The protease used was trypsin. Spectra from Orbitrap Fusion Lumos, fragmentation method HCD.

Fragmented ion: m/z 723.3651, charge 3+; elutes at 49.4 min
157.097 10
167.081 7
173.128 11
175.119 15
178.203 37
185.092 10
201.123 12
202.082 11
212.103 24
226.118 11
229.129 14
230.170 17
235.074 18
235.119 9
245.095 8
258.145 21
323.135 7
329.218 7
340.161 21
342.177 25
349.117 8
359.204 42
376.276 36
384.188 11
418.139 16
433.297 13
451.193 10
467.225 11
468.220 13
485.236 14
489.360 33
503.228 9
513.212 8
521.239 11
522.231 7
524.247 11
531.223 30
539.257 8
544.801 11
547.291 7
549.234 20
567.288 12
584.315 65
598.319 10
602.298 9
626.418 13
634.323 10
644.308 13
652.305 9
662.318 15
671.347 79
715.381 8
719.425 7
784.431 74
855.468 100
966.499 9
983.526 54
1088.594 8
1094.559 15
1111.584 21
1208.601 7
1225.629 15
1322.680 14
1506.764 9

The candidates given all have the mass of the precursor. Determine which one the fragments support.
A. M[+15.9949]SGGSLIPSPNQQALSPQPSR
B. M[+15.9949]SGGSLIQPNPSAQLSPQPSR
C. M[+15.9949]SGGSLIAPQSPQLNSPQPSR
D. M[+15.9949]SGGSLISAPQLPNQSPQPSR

A fits best.

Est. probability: 0.99
Marked peaks: {"157.10": "internal-PS-28", "167.08": "internal-PS-18", "173.13": "internal-SL-28", "175.12": "y1", "185.09": "internal-PS", "201.12": "internal-SL", "202.08": "internal-SGG", "212.10": "internal-PN", "226.12": "internal-PQ", "235.07": "b2", "258.15": "internal-GSL", "340.16": "internal-PNQ", "342.18": "y3-17", "349.12": "b4", "359.20": "y3", "418.14": "b5-18", "468.22": "internal-PNQQ", "485.24": "b6-64", "521.24": "a6", "524.25": "internal-PSPNQ", "531.22": "b6-18", "539.26": "internal-PNQQA", "547.29": "y10-18^2", "549.23": "b6", "567.29": "y5-17", "584.32": "y5", "598.32": "b7-64", "634.32": "a7", "644.31": "b7-18", "652.31": "internal-PSPNQQ", "662.32": "b7", "671.35": "y6", "784.43": "y7", "855.47": "y8", "966.50": "y9-17", "983.53": "y9", "1094.56": "y10-17", "1111.58": "y10", "1208.60": "y11-17", "1225.63": "y11", "1322.68": "y12", "1506.76": "y14"}